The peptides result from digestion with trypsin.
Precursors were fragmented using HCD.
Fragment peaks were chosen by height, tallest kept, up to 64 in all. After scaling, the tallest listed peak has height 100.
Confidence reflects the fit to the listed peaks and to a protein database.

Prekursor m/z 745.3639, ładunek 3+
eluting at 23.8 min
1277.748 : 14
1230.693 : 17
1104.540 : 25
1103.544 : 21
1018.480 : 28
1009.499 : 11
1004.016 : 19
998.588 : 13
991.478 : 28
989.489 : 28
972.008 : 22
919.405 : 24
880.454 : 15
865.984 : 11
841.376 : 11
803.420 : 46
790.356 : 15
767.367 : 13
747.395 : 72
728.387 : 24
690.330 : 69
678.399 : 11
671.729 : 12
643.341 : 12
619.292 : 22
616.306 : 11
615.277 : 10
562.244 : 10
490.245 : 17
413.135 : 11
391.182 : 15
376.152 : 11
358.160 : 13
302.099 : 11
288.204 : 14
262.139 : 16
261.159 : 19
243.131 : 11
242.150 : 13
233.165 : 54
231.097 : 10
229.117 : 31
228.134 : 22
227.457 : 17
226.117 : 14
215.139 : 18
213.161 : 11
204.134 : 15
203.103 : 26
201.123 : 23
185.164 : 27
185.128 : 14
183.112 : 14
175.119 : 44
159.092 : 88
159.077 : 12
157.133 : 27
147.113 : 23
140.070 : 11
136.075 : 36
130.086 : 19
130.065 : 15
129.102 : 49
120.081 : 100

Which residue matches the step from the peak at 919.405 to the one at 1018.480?
The match is valine (V): gap 99.075, residue mass 99.068.

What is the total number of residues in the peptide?
19 residues.

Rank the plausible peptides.
LFGEDEVEVLNWLAEVEDK [almost certain]

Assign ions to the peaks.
[(120.081, "imm. F"), (129.102, "y1-H2O"), (130.086, "y1-NH3"), (147.113, "y1"), (157.133, "int LA-CO"), (159.092, "imm. W"), (185.128, "int LA"), (185.164, "int VL-CO"), (201.123, "int EV-CO"), (213.161, "int VL"), (228.134, "int LN"), (229.117, "int EV"), (233.165, "a2"), (261.159, "b2"), (262.139, "y2"), (302.099, "int GED"), (358.160, "int EVE"), (391.182, "y3"), (490.245, "y4"), (562.244, "b5"), (619.292, "y5"), (690.330, "y6"), (790.356, "b7"), (803.420, "y7"), (919.405, "b8"), (989.489, "y8"), (1018.480, "b9"), (1103.544, "y9"), (1104.540, "y9 13C")]